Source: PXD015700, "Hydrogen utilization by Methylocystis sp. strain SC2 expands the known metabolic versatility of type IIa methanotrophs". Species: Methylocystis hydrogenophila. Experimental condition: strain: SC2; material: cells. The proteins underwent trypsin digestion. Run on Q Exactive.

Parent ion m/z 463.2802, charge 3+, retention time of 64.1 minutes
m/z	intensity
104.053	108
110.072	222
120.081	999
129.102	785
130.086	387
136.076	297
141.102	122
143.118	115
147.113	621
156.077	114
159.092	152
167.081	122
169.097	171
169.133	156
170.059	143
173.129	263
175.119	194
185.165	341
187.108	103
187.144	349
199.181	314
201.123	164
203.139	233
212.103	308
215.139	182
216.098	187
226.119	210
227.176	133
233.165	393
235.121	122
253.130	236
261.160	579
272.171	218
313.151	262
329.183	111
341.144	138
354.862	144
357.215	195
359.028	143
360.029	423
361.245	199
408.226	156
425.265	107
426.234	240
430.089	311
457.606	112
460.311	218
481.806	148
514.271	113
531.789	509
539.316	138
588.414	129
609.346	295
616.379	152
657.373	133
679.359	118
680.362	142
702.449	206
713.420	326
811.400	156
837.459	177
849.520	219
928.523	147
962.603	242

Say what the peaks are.
147.11 y1
361.25 y3
460.31 y4
588.41 y5
702.45 y6
849.52 y7
425.27 y7(2+)
962.60 y8
481.81 y8(2+)
212.10 b2
313.15 b3
426.23 b4
539.32 b5
928.52 b8
129.10 y1-18
130.09 y1-17
408.23 b4-18
457.61 p-17(3+)
329.18 internal NTI
120.08 immonium F

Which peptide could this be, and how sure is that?
PNTILFNKVTIK - high, 99%

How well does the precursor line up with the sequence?
The deviation from the calculated m/z of 463.2818 is -3.4 ppm.

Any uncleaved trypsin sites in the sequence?
Missed cleavage count: 1; located after K8.

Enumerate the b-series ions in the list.
b2, b3, b4, b5 and b8.